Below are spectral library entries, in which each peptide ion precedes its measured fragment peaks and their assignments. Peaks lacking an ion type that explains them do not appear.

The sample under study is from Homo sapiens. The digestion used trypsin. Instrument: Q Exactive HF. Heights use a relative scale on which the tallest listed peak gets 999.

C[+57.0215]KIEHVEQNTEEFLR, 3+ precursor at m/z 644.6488
110.072 | 999 = imm. H,
120.081 | 351 = imm. F,
175.119 | 523 = y1,
334.661 | 418 = b5++,
435.271 | 252 = y3,
564.315 | 424 = y4,
668.316 | 456 = b5,
693.353 | 239 = y5,
1036.508 | 261 = y8,
1148.523 | 229 = y9-NH3,
1165.550 | 248 = y9
Confidence in the match: 98%